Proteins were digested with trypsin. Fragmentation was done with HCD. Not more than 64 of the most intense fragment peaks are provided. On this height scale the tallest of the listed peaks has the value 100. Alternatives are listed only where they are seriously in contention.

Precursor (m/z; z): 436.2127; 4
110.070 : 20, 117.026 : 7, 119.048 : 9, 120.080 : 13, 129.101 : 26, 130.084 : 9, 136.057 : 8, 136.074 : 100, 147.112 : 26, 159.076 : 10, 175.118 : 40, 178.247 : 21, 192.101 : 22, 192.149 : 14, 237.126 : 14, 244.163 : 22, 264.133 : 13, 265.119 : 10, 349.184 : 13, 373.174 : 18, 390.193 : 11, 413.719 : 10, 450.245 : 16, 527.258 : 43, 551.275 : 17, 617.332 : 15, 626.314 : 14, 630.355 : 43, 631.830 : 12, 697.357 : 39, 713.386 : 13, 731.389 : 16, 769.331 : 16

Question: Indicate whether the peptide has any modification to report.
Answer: No modifications to list.

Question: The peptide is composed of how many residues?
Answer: It contains 14 residues.

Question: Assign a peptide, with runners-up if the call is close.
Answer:
1. YTSQHEWIAVHQDK: 99%

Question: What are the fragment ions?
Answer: 110.070 is immonium H | 129.101 is y1-H2O+ | 130.084 is y1-NH3+ | 136.074 is immonium Y | 147.112 is y1+ | 237.126 is a2+ | 264.133 is y4++ | 265.119 is b2+ | 349.184 is y6++ | 373.174 is y3-NH3+ | 390.193 is y3+ | 527.258 is y4+ | 626.314 is y5+ | 631.830 is y10++ | 697.357 is y6+

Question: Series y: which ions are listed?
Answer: y1, y3, y4, y5, y6 and y10.

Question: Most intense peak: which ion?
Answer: At m/z 136.074: immonium Y, corresponding to the immonium ion of tyrosine.

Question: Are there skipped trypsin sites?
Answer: Missed sites: 0.